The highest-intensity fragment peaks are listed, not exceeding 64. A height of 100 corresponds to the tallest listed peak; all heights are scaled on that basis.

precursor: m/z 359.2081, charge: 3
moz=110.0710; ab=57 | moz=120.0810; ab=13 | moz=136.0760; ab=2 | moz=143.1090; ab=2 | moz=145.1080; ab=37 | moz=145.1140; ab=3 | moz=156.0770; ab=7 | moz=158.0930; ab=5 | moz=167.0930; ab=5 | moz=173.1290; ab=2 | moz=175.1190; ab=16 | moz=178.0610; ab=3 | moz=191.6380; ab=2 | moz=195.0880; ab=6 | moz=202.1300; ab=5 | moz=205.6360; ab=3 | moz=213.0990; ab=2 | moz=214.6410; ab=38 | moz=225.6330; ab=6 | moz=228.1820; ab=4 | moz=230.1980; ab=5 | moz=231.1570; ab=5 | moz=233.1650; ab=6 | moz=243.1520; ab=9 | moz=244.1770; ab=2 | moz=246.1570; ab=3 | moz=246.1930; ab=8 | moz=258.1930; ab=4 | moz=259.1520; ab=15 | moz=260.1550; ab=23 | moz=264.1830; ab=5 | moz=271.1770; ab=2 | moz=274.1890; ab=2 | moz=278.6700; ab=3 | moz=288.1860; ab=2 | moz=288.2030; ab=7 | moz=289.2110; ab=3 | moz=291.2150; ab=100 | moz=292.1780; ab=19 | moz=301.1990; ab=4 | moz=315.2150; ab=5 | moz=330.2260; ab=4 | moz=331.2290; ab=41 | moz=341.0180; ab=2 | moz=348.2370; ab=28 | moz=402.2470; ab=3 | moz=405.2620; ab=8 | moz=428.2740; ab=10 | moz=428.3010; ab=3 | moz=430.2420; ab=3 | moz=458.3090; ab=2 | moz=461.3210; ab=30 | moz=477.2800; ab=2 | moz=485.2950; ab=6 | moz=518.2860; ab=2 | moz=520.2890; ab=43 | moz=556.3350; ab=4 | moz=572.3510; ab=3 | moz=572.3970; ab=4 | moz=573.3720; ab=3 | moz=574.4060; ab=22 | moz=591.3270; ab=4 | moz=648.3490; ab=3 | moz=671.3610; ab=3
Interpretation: [iTRAQ4plex]-FLDAGHK[iTRAQ4plex]
Certainty: 0.99
Modified residues: an iTRAQ 4-plex tag on the N-terminus and an iTRAQ 4-plex tag on K7
Elemental formula: C44[13C]6H78N12[15N]2O12
Monoisotopic mass: 1074.6066 Da
Error: -3.8 ppm
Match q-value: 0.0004
Source protein: Protein disulfide-isomerase A3 (Pdia3, P27773)
Species: Mus musculus
Measured neutral mass: 1074.602 Da
Residues whose order the peaks leave open: none
Fragment matches:
291.2150: y1
110.0710: imm. H
520.2890: b3
214.6410: y2++
145.1080: intact tag
292.1780: b1
120.0810: imm. F
428.2740: y2
243.1520: y3++
405.2620: b2
485.2950: y3
195.0880: internal GH
264.1830: a1
167.0930: internal GH-CO
591.3270: b4
556.3350: y4
278.6700: y4++
671.3610: y5
648.3490: b5
274.1890: y1-NH3

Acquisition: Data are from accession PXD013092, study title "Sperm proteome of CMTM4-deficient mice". Biological source: Mus musculus. Proteins were subjected to digestion with trypsin. Measurements were performed with Q Exactive as the instrument.